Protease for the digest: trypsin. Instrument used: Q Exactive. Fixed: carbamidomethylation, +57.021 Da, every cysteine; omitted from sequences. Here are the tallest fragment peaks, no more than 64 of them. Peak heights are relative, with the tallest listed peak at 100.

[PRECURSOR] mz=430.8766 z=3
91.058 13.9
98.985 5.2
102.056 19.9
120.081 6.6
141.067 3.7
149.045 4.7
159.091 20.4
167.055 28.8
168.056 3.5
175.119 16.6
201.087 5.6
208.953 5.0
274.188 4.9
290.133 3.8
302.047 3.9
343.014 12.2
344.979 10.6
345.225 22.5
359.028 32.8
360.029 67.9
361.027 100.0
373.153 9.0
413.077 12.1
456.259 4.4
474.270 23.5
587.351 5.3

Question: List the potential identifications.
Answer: ADWMAELEAVR (almost certain)

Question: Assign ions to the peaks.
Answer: 102.056 [immonium E]; 159.091 [immonium W]; 175.119 [y(1)]; 274.188 [y(2)]; 345.225 [y(3)]; 373.153 [b(3)]; 456.259 [y(4)-H2O]; 474.270 [y(4)]; 587.351 [y(5)]

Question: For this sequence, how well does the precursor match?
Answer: The computed m/z is 430.8764; the error is therefore +0.4 ppm.

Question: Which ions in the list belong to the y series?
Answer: y1, y2, y3, y4 and y5.

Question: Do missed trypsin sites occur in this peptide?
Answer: No site was missed.